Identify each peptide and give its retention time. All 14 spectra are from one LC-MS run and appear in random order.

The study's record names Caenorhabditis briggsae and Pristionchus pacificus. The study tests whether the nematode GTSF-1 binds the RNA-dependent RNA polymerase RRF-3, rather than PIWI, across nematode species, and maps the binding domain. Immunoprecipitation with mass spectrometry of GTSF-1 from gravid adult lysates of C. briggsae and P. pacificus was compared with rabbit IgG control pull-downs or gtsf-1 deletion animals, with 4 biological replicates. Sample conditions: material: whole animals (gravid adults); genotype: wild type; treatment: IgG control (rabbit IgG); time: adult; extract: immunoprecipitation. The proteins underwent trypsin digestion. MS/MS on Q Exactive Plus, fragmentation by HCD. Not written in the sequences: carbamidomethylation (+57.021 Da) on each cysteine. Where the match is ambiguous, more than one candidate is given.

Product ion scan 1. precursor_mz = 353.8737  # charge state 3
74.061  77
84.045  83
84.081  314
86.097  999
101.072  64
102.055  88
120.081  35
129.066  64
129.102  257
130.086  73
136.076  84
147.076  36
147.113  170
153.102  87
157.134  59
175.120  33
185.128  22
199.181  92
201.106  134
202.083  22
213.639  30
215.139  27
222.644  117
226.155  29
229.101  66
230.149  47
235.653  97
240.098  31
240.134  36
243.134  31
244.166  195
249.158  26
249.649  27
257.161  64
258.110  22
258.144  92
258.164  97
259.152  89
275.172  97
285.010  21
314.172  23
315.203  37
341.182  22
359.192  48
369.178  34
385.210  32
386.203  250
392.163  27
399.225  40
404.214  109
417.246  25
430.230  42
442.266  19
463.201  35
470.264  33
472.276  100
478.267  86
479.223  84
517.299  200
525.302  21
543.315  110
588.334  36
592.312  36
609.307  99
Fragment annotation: 74.061 = y1(2+); 84.045 = Imm-E-H2O; 84.081 = Imm-K-NH3; 86.097 = Imm-L/I; 101.072 = Imm-Q; 102.055 = Imm-E; 129.102 = y1-H2O; 130.086 = y1-NH3; 147.113 = y1; 157.134 = internal-LA-CO; 185.128 = internal-LA; 215.139 = internal-EL-CO; 230.149 = b2; 240.098 = internal-EQ-H2O; 243.134 = internal-EL; 257.161 = y2-H2O; 258.110 = internal-EQ; 258.144 = y2-NH3; 259.152 = y4(2+); 275.172 = y2; 314.172 = internal-ELA; 341.182 = b3-H2O; 359.192 = b3; 386.203 = y3-H2O; 404.214 = y3; 442.266 = internal-KELA; 472.276 = b4; 517.299 = y4; 525.302 = b5-H2O; 543.315 = b5; 588.334 = y5
Top candidate: TKELALEQK
Confidence: 99%
Eluted at 26.9 min

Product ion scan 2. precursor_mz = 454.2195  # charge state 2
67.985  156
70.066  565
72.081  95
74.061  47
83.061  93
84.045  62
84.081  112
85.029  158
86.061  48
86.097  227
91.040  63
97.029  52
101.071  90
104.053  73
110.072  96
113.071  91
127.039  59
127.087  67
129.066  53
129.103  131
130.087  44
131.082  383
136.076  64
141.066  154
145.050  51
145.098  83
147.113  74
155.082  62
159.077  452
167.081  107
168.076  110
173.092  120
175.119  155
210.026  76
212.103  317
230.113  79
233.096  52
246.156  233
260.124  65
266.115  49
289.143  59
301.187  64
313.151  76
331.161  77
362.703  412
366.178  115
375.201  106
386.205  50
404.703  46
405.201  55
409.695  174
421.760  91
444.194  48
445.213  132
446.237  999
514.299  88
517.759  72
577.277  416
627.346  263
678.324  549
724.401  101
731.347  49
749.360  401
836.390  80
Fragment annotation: 74.061 = Imm-T; 84.045 = Imm-E-H2O; 104.053 = Imm-M; 131.082 = a2; 141.066 = b2-H2O; 145.098 = internal-AT-CO; 155.082 = internal-AT-H2O; 159.077 = b2; 173.092 = internal-AT; 175.119 = y1; 212.103 = b3-H2O; 230.113 = b3; 233.096 = internal-TM; 246.156 = y2; 260.124 = internal-SAT; 289.143 = y5(2+); 313.151 = b4-H2O; 331.161 = b4; 366.178 = y7-H2O(2+); 375.201 = y3; 409.695 = y8-H2O(2+); 444.194 = b5-H2O; 445.213 = prec-H2O(2+); 446.237 = y4; 577.277 = y5; 678.324 = y6; 731.347 = y7-H2O; 749.360 = y7; 836.390 = y8
Top candidate: ASATMAEAR
Confidence: 99%
Eluted at 19.8 min

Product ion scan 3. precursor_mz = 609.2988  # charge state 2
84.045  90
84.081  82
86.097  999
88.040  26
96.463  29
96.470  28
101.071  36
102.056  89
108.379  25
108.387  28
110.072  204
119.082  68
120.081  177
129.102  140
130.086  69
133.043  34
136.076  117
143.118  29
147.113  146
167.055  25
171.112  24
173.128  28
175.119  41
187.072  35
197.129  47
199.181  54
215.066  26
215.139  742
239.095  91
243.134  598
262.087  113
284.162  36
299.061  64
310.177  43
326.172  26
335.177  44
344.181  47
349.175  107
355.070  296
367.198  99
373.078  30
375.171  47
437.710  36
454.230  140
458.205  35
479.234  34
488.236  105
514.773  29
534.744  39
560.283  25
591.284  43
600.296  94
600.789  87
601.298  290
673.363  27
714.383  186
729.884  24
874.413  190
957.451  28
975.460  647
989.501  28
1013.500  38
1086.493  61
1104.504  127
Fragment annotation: 84.045 = Imm-E-H2O; 84.081 = Imm-K-NH3; 86.097 = Imm-L/I; 102.056 = Imm-E; 120.081 = Imm-F; 129.102 = y1-H2O; 130.086 = y1-NH3; 133.043 = Imm-C(cam); 136.076 = Imm-Y; 147.113 = y1; 215.139 = a2; 243.134 = b2; 262.087 = internal-TC; 310.177 = y2; 326.172 = b3-H2O; 344.181 = b3; 367.198 = y3; 375.171 = internal-TCI; 437.710 = y7(2+); 454.230 = y4; 479.234 = y8-H2O(2+); 488.236 = y8(2+); 600.296 = prec-H2O(2+); 600.789 = prec-NH3(2+); 601.298 = y5; 714.383 = y6; 874.413 = y7; 957.451 = y8-H2O; 975.460 = y8; 1086.493 = y9-H2O; 1104.504 = y9
Top candidate: LETCIFSGYK
Confidence: 99%
Eluted at 72.4 min

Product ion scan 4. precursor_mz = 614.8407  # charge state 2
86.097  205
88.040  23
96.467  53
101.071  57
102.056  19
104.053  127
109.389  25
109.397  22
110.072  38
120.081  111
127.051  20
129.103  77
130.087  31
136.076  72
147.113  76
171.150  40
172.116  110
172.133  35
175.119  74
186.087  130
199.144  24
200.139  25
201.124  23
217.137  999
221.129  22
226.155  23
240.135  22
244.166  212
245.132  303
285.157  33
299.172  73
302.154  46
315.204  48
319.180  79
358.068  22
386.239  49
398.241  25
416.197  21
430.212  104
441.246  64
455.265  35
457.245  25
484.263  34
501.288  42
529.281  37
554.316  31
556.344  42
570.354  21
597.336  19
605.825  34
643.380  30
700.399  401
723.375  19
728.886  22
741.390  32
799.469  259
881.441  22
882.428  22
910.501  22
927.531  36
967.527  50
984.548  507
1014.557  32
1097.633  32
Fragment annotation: 86.097 = Imm-L/I; 101.071 = Imm-Q; 104.053 = Imm-M; 129.103 = y1-H2O; 130.087 = y1-NH3; 147.113 = y1; 186.087 = internal-GQ; 217.137 = a2; 226.155 = y2-H2O; 240.135 = internal-AAP; 244.166 = y2; 245.132 = b2; 285.157 = internal-GQV; 299.172 = internal-IGQ; 302.154 = b3; 315.204 = y3; 386.239 = y4; 398.241 = internal-IGQV; 430.212 = b4; 455.265 = y10-H2O(2+); 484.263 = y11-NH3(2+); 501.288 = a5; 529.281 = b5; 556.344 = y6; 643.380 = y7; 700.399 = y8; 799.469 = y9; 910.501 = y10-NH3; 927.531 = y10; 967.527 = y11-NH3; 984.548 = y11; 1097.633 = y12
Top candidate: MIGQVGSGIAAPK
Confidence: 99%
Eluted at 58.5 min

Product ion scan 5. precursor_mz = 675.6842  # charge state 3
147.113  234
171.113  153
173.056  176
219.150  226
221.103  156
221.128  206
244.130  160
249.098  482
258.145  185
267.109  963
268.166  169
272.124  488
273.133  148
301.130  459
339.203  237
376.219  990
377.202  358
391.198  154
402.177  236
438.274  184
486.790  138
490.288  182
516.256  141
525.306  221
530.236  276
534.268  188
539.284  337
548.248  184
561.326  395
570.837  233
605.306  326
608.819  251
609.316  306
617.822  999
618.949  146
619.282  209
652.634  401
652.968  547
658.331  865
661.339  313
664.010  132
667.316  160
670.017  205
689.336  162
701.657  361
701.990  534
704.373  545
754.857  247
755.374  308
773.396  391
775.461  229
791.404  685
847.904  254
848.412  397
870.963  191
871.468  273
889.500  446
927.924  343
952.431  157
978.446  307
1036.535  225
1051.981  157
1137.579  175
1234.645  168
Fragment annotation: 147.113 = y1; 171.113 = internal-GI; 249.098 = b2-H2O; 258.145 = y2-H2O; 267.109 = b2; 268.166 = internal-PGI; 339.203 = internal-PGIA; 377.202 = y3; 438.274 = internal-PGIAV; 490.288 = y4; 516.256 = b5-H2O; 525.306 = internal-PGIAVS; 534.268 = b5; 561.326 = y5; 605.306 = b6; 608.819 = y11-H2O(2+); 609.316 = y11-H2O(2+) M+1; 617.822 = y11(2+); 661.339 = y12(2+); 667.316 = b13-H2O(2+); 704.373 = b7; 773.396 = b8-H2O; 775.461 = y7; 791.404 = b8; 870.963 = y17-H2O(2+); 871.468 = y17-H2O(2+) M+1; 889.500 = y8; 1036.535 = y9; 1137.579 = y10; 1234.645 = y11
Top candidate: EHPGIAVSPTM(ox)NTLALTEK
Confidence: 99%
Eluted at 67.9 min

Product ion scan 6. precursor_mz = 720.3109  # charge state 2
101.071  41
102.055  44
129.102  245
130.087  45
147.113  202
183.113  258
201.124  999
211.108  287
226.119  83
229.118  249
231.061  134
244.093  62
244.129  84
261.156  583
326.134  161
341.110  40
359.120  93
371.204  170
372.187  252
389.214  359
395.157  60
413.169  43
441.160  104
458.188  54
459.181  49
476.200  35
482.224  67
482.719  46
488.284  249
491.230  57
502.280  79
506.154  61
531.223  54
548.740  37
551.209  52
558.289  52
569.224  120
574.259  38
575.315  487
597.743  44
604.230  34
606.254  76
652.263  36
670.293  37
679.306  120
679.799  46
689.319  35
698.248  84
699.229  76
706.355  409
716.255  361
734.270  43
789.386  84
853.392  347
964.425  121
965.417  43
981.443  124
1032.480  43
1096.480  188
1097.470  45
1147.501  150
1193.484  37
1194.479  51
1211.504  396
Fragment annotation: 101.071 = Imm-Q; 102.055 = a1; 129.102 = y1-H2O; 130.087 = y1-NH3; 147.113 = y1; 201.124 = a2; 211.108 = b2-H2O; 229.118 = b2; 231.061 = internal-DD; 244.093 = internal-DQ; 244.129 = y2-NH3; 261.156 = y2; 326.134 = b3-H2O; 359.120 = internal-DDQ; 371.204 = y3-H2O; 372.187 = y3-NH3; 389.214 = y3; 441.160 = b4-H2O; 458.188 = internal-VDDQ; 482.224 = y8-H2O(2+); 482.719 = y8-NH3(2+); 488.284 = y4; 491.230 = y8(2+); 506.154 = internal-DDQM(ox); 548.740 = y9(2+); 558.289 = y5-NH3; 569.224 = b5-H2O; 574.259 = y10-CH4SO(2+); 575.315 = y5; 597.743 = y10-NH3(2+); 606.254 = y10(2+); 706.355 = y6; 716.255 = b6-H2O; 734.270 = b6; 853.392 = y7; 964.425 = y8-NH3; 981.443 = y8; 1032.480 = y9-CH4SO; 1096.480 = y9; 1147.501 = y10-CH4SO; 1193.484 = y10-H2O; 1194.479 = y10-NH3; 1211.504 = y10
Top candidate: EVDDQM(ox)MSVQNK
Confidence: 99%
Eluted at 33.0 min

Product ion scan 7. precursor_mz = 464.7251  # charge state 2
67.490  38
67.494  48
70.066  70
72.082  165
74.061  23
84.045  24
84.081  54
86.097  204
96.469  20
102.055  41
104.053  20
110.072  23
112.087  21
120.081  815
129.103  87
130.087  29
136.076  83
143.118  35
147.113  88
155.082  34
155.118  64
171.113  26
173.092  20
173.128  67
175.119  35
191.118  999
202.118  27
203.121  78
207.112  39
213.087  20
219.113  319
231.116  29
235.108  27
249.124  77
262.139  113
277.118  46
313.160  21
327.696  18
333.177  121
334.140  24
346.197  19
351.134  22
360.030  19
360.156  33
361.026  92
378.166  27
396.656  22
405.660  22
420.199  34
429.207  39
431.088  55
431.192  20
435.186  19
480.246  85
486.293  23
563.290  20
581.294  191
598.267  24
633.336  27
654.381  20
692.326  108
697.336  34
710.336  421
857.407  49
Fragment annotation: 74.061 = Imm-T; 84.045 = Imm-E-H2O; 84.081 = Imm-K-NH3; 102.055 = Imm-E; 120.081 = Imm-F; 129.103 = y1-H2O; 130.087 = y1-NH3; 147.113 = y1; 191.118 = a2; 219.113 = b2; 249.124 = internal-TF; 262.139 = y2; 277.118 = internal-FE; 333.177 = y3; 334.140 = internal-FAD; 360.156 = internal-FET-H2O; 378.166 = internal-FET; 420.199 = y7-H2O(2+); 429.207 = y7(2+); 431.192 = b4-H2O; 435.186 = internal-TFAD; 480.246 = y4; 581.294 = y5; 692.326 = y6-H2O; 710.336 = y6; 857.407 = y7
Top candidate: AFETFADK
Confidence: 99%
Eluted at 49.2 min

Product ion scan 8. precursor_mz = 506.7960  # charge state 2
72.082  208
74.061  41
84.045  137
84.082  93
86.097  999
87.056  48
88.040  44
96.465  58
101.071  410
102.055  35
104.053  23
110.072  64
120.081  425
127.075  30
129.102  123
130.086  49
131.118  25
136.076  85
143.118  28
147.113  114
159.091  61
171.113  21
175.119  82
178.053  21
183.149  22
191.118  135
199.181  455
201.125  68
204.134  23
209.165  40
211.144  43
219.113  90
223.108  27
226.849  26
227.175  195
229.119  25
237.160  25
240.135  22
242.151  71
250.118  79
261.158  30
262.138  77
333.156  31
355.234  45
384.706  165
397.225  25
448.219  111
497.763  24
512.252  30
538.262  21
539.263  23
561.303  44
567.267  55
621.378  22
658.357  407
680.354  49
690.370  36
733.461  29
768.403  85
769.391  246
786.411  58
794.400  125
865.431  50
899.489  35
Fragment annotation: 84.045 = Imm-Q-NH3; 84.082 = Imm-K-NH3; 86.097 = Imm-L/I; 88.040 = Imm-D; 101.071 = Imm-Q; 129.102 = y1-H2O; 130.086 = y1-NH3; 147.113 = y1; 159.091 = Imm-W; 183.149 = internal-PL-CO; 199.181 = a2; 209.165 = b2-H2O; 211.144 = internal-PL; 227.175 = b2; 242.151 = internal-LQ; 262.138 = y2; 355.234 = b3; 384.706 = y6-H2O(2+); 397.225 = internal-PLW; 448.219 = y3; 512.252 = internal-PLWD; 561.303 = y4; 658.357 = y5; 768.403 = y6-H2O; 769.391 = y6-NH3; 786.411 = y6
Top candidate: LLQPLWDK
Confidence: 99%
Eluted at 78.2 min

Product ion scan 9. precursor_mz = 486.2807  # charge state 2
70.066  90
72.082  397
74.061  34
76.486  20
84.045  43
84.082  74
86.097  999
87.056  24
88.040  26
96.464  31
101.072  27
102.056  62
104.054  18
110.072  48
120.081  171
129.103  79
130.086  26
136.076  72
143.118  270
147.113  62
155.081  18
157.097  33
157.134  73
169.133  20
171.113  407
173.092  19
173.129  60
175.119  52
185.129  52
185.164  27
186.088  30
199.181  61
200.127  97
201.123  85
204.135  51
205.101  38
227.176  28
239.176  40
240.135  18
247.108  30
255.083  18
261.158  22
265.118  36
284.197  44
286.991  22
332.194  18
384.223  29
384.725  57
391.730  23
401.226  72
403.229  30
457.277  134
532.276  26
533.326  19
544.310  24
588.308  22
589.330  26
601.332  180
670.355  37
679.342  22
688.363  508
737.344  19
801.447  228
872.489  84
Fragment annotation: 70.066 = Imm-P; 72.082 = Imm-V; 84.082 = Imm-K-NH3; 86.097 = Imm-L/I; 129.103 = y1-H2O; 130.086 = y1-NH3; 143.118 = a2; 147.113 = y1; 155.081 = internal-PG; 157.097 = internal-GV; 157.134 = internal-AI-CO; 171.113 = b2; 173.129 = internal-IS-CO; 185.129 = internal-AI; 201.123 = internal-IS; 204.135 = y2; 284.197 = b3; 401.226 = y9(2+); 457.277 = y5; 544.310 = y6; 601.332 = y7; 670.355 = y8-H2O; 688.363 = y8; 801.447 = y9; 872.489 = y10
Top candidate: VAISGSPGVGK
Confidence: 99%
Eluted at 37.2 min

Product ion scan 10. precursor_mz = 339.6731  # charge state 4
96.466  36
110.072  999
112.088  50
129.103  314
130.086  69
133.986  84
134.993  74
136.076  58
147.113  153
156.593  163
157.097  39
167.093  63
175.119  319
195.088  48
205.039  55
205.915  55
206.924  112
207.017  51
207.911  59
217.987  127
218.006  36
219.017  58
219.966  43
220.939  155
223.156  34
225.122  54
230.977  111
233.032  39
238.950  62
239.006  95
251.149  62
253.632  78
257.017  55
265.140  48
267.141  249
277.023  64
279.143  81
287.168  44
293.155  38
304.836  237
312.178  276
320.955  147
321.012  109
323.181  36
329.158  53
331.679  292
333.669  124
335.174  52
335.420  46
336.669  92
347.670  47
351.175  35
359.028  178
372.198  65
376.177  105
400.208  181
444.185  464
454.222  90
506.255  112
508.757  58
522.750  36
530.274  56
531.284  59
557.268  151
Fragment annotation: 110.072 = Imm-H; 112.088 = Imm-R-NH3; 129.103 = internal-GV-CO; 156.593 = y2(2+); 157.097 = internal-GV; 167.093 = internal-HG-CO; 175.119 = y1; 195.088 = internal-HG; 223.156 = internal-LH-CO; 225.122 = y3(2+); 251.149 = internal-LH; 253.632 = y4(2+); 267.141 = y7(3+); 279.143 = b5(2+); 304.836 = y8(3+); 312.178 = y2; 329.158 = b3; 331.679 = y6(2+); 335.174 = prec-H2O(4+); 335.420 = prec-NH3(4+); 347.670 = b6(2+); 351.175 = internal-HGVG; 376.177 = b7(2+); 400.208 = y7(2+); 444.185 = b4; 454.222 = b9(2+); 506.255 = y4; 522.750 = b10(2+); 557.268 = b5
Top candidate: GRDDLHGVGHHR
Confidence: 99%
Eluted at 12.0 min

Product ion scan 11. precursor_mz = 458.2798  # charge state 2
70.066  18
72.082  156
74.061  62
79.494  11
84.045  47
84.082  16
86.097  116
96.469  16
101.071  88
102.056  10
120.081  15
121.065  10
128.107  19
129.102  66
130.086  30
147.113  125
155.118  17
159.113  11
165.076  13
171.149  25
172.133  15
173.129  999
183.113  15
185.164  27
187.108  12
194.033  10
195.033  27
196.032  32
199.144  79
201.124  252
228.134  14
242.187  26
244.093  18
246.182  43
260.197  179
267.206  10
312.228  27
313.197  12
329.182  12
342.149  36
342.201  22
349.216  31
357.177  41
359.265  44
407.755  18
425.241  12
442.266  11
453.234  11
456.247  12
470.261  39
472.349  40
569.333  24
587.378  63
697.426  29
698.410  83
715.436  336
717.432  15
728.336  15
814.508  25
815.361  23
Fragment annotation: 72.082 = Imm-V; 74.061 = a1; 84.045 = Imm-Q-NH3; 84.082 = Imm-K-NH3; 86.097 = Imm-L/I; 101.071 = Imm-Q; 129.102 = y1-H2O; 130.086 = y1-NH3; 147.113 = y1; 173.129 = a2; 183.113 = b2-H2O; 201.124 = b2; 228.134 = internal-VQ; 244.093 = internal-QD; 246.182 = y2; 329.182 = b3; 342.201 = internal-DLL; 349.216 = y6-H2O(2+); 357.177 = internal-QDL; 359.265 = y3; 407.755 = y7(2+); 456.247 = internal-VQDL; 470.261 = internal-QDLL; 472.349 = y4; 587.378 = y5; 697.426 = y6-H2O; 698.410 = y6-NH3; 715.436 = y6; 814.508 = y7
Top candidate: TVQDLLVK
Confidence: 99%
Eluted at 60.2 min

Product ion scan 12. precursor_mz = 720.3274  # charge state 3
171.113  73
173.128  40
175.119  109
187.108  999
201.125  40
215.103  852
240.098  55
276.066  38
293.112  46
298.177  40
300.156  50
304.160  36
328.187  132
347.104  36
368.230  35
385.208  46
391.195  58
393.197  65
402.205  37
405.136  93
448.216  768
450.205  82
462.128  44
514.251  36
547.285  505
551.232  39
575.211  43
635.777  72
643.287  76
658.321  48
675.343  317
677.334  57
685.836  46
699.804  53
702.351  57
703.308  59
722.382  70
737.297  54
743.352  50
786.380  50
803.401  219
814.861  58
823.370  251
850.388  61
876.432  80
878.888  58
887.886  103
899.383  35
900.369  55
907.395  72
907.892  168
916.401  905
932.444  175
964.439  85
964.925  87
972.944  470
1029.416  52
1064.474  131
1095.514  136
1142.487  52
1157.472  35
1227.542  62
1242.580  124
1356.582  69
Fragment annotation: 171.113 = internal-LG; 175.119 = y1; 187.108 = a2; 215.103 = b2; 276.066 = internal-CD; 293.112 = internal-YE; 300.156 = internal-LGE; 304.160 = y2; 328.187 = b3; 347.104 = internal-GEC; 385.208 = b4; 391.195 = y3; 393.197 = y7-H2O(2+); 402.205 = y7(2+); 448.216 = y4; 450.205 = b8-H2O(2+); 462.128 = internal-GECD; 514.251 = b5; 547.285 = y5; 551.232 = internal-CDKF; 658.321 = y6-NH3; 675.343 = y6; 685.836 = y11(2+); 743.352 = y12(2+); 786.380 = y7-NH3; 803.401 = y7; 814.861 = y13-NH3(2+); 823.370 = y13(2+); 878.888 = y14-H2O(2+); 887.886 = y14(2+); 907.395 = y15-H2O(2+); 907.892 = y15-NH3(2+); 916.401 = y15(2+); 932.444 = y8; 964.439 = y16-NH3(2+); 972.944 = y16(2+); 1064.474 = b9; 1095.514 = y9; 1227.542 = b10; 1242.580 = y10; 1356.582 = b11
Top candidate: DVLGECDKFYEQQVGSER
Confidence: 99%
Eluted at 71.0 min

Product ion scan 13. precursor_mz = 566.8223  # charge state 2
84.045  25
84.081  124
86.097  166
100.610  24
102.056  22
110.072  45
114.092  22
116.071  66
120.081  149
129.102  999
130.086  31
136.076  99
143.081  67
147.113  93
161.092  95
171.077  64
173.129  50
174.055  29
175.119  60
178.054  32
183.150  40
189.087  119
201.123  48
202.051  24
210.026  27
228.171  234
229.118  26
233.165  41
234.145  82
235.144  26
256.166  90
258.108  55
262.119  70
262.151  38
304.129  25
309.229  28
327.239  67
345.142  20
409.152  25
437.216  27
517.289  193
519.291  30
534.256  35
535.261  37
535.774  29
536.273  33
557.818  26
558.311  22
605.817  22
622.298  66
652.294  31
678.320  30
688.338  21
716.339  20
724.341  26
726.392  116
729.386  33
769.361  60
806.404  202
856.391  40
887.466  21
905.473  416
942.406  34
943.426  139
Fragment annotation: 84.045 = Imm-E-H2O; 84.081 = Imm-K-NH3; 102.056 = Imm-E; 129.102 = y1-H2O; 130.086 = y1-NH3; 147.113 = y1; 228.171 = b2; 234.145 = y2; 309.229 = b3-H2O; 327.239 = b3; 517.289 = y9(2+); 519.291 = y4; 557.818 = prec-H2O(2+); 558.311 = prec-NH3(2+); 806.404 = y7; 887.466 = y8-H2O; 905.473 = y8
Top candidate: VKVGTEWVSK
Confidence: 99%
Eluted at 44.8 min

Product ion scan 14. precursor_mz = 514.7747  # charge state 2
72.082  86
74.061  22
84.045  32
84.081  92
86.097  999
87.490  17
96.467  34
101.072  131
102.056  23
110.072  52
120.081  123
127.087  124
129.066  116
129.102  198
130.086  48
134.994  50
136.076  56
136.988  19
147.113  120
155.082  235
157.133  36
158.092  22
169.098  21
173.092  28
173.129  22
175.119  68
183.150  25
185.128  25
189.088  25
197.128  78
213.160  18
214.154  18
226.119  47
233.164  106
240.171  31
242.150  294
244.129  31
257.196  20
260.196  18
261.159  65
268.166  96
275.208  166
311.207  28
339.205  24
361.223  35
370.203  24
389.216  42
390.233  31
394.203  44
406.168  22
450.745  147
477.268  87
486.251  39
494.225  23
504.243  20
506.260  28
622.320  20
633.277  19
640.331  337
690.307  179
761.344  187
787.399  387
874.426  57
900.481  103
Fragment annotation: 84.081 = Imm-K-NH3; 86.097 = Imm-L/I; 101.072 = a2; 120.081 = Imm-F; 129.066 = b2; 129.102 = y1-H2O; 130.086 = y1-NH3; 136.076 = Imm-Y; 147.113 = y1; 157.133 = internal-AL-CO; 185.128 = internal-AL; 214.154 = a3; 233.164 = internal-LF-CO; 242.150 = b3; 244.129 = internal-DK; 257.196 = y2-H2O; 261.159 = internal-LF; 275.208 = y2; 361.223 = a4; 389.216 = b4; 390.233 = y3; 394.203 = y6(2+); 450.745 = y7(2+); 477.268 = y4; 494.225 = internal-YSDK; 506.260 = prec-NH3(2+); 622.320 = y5-H2O; 640.331 = y5; 787.399 = y6; 900.481 = y7
Top candidate: GALFYSDKK
Confidence: 99%
Probably co-isolated: GPLAGEDVDR (2+, m/z 514.75): 155.082 = b2; 175.119 = y1; 268.166 = b3; 339.205 = b4; 504.243 = y4; 690.307 = y6; 761.344 = y7; 874.426 = y8
Eluted at 36.9 min